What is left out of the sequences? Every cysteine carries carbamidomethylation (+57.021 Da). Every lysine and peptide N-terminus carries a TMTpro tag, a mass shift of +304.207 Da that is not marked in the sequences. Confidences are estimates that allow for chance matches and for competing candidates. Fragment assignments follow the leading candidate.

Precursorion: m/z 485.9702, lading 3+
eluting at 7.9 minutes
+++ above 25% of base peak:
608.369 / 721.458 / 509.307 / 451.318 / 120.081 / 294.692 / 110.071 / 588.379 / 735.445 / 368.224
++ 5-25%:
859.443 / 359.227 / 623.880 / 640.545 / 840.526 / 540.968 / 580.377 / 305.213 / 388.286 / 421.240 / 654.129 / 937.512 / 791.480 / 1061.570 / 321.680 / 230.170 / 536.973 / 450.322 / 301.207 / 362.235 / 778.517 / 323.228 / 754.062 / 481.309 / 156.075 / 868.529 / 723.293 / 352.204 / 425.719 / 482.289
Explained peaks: 451.318 is y1 +K; 588.379 is y2 +H; 294.692 is y2^2+; 735.445 is y3 +F; 368.224 is y3^2+; 362.235 is b1 +G; 509.307 is b2 +F; 608.369 is b3 +V; 721.458 is b4 +L; 868.529 is b5 +F; 481.309 is a2; 580.377 is a3; 840.526 is a5; 110.071 is immonium H; 120.081 is immonium F; 305.213 is whole tag
Likeliest peptide: GFVLFHK, 99%
Modified residues: only the fixed ones
Formula: C59[13C]14H112N12[15N]4O14
Precursor mass error: -0.5 ppm
Matched intensity: 71%
From protein: Isoform TrkB-T1 of BDNF/NT-3 growth factors receptor (NTRK2, Q16620-2)
Location: 466-472
Organism: Homo sapiens

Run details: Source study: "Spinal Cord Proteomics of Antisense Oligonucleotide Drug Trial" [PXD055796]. The sample was sourced from Homo sapiens. The sample: run type: fraction series; material: spinal cord tissue; extract: high-pH reversed-phase peptide fraction; fraction: 49. Proteolysis: trypsin. The mass spectrometer used was Orbitrap Astral, with HCD as the fragmentation method.